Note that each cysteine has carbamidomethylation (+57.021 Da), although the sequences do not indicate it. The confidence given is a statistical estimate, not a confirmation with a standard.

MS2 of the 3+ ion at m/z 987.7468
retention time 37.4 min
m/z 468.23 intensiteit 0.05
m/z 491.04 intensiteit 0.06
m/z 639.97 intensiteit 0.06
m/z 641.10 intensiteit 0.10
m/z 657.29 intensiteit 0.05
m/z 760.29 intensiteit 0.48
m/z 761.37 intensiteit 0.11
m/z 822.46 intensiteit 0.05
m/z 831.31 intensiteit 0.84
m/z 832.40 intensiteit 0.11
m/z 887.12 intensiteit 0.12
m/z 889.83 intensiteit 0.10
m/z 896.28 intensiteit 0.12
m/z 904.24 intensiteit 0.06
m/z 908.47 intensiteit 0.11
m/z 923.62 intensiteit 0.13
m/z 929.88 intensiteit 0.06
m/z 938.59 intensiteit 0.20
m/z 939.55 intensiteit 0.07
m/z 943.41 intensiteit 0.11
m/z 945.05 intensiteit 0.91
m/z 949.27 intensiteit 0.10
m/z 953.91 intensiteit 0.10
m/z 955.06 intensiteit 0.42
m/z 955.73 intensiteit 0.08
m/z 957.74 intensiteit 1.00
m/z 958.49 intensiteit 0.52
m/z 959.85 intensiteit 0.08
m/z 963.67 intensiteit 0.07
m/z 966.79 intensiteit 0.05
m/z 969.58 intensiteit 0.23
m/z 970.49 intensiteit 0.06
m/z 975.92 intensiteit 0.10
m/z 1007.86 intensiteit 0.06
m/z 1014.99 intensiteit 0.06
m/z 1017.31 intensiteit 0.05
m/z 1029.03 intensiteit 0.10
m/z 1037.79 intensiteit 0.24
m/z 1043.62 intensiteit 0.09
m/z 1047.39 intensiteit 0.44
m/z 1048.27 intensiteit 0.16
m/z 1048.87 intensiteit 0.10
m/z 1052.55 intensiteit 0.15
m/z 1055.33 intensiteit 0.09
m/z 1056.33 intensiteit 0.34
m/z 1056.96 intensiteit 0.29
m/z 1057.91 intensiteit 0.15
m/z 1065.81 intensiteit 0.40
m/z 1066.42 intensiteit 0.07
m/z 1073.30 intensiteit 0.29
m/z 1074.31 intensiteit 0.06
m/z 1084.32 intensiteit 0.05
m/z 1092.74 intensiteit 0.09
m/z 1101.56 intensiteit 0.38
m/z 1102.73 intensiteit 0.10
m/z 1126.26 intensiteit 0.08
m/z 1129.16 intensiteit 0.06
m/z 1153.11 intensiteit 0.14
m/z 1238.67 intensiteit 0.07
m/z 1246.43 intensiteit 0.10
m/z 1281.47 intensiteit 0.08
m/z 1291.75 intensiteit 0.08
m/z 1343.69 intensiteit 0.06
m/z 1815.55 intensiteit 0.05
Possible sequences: {"ATNLAGETESVS(ph)DCADNVSEAPATSEQK": 0.90}
Formula: C114H186N33O55PS
Monoisotopic mass: 2960.2230 Da
Error: -1.5 ppm
Source protein: Lipopolysaccharide-responsive and beige-like anchor protein (Lrba, Q9ESE1)
Protein positions: 1210-1237
Species: Mus musculus
Observed mass: 2960.219 Da
Residues the ladder does not order: A1-L4, G6-E7, T8-E9, S10-V11, S12-N17, S19-E20, P22-T24, S25-K28
Marked peaks: 957.74 is b(18)^2+; 945.05 is y(17)^2+; 831.31 is y(8); 760.29 is y(7); 1047.39 is y(10); 955.06 is parent-H3PO4^3+; 1065.81 is b(20)^2+; 1101.56 is b(21)^2+; 1073.30 is b(11); 1056.96 is b(20)-H2O^2+; 1037.79 is y(19)^2+; 1048.27 is y(10) M+1; 1052.55 is b(21)-H3PO4^2+; 1153.11 is y(21)^2+; 943.41 is y(9)-NH3; 761.37 is y(7) M+1; 908.47 is b(17)^2+; 832.40 is y(8) M+1; 1246.43 is y(23)^2+; 949.27 is b(18)-H2O^2+ or b(18)-NH3^2+; 1029.03 is y(19)-H2O^2+; 1055.33 is b(11)-H2O; 1281.47 is y(24)^2+; 491.04 is y(4); 1074.31 is b(11) M+1; 1017.31 is b(20)-H3PO4^2+; 1815.55 is b(17); 657.29 is b(7)

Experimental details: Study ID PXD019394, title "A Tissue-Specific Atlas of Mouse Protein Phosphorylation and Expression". The material is from Mus musculus. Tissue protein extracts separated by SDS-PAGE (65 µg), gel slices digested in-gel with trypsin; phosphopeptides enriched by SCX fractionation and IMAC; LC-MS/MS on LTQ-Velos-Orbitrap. The sample: run type: fraction series; material: testis; extract: phosphopeptides, SCX-IMAC enrichment; fraction: 3. Proteolysis: trypsin. Tandem mass spectra were obtained by CID. Fragments were measured at unit resolution, so match them within 0.5 m/z.